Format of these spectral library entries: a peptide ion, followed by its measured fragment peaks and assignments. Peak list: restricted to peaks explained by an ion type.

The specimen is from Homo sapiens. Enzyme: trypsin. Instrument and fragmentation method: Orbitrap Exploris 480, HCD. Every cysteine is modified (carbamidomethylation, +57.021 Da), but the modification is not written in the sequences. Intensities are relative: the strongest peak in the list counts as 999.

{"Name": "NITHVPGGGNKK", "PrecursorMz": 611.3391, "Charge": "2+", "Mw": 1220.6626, "msms": [[129.1024, 169, "y1-H2O"], [130.0861, 48, "y1-NH3"], [147.1129, 82, "y1"], [200.1394, 330, "a2"], [209.1395, 59, "int(HV-CO)"], [211.1211, 29, "int(TH-CO)"], [221.1045, 16, "int(TH-H2O)"], [228.1339, 130, "b2"], [237.1346, 100, "int(HV)"], [239.1138, 164, "int(TH)"], [275.2077, 23, "y2"], [311.1722, 23, "b3-H2O"], [312.1573, 18, "b3-NH3"], [320.1708, 19, "int(THV-H2O)"], [329.1812, 51, "b3"], [338.1847, 139, "int(THV)"], [352.1989, 15, "int(ITH)"], [380.1936, 20, "b8-NH3^2"], [383.1649, 47, "int(PGGGN)"], [389.2551, 10, "y3"], [438.2451, 51, "a4"], [446.2705, 11, "y4"], [447.2522, 40, "y9^2"], [448.2303, 95, "b4-H2O"], [466.2409, 250, "b4"], [497.7754, 96, "y10^2"], [503.2967, 32, "y5"], [511.2619, 160, "int(PGGGNK)"], [537.3129, 96, "a5"], [547.2974, 24, "b5-H2O"], [548.2800, 27, "b5-NH3"], [554.3181, 12, "y11^2"], [560.3149, 40, "y6"], [565.3096, 220, "b5"], [602.3389, 26, "parent-H2O^2"], [602.8282, 56, "parent-NH3^2"], [640.3438, 81, "y7-NH3"], [657.3674, 999, "y7"], [739.4136, 16, "y8-NH3"], [756.4366, 229, "y8"], [893.4946, 110, "y9"], [947.4692, 16, "b10"], [976.5310, 14, "y10-H2O"], [994.5406, 119, "y10"]]}
Chance of being right: 99%

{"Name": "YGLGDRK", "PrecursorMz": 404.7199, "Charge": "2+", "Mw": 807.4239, "msms": [[86.0964, 524, "immonium L/I"], [129.1028, 100, "y1-H2O"], [130.0868, 49, "y1-NH3"], [136.0757, 999, "immonium Y"], [147.1130, 36, "y1"], [171.1131, 38, "int(GL)"], [193.0972, 82, "a2"], [221.0919, 154, "b2"], [294.6767, 92, "y5^2"], [303.2150, 81, "y2"], [323.1880, 69, "y6^2"], [475.2630, 333, "y4"], [588.3479, 129, "y5"], [628.3439, 32, "y6-NH3"], [645.3680, 496, "y6"]]}
Chance of being right: 99%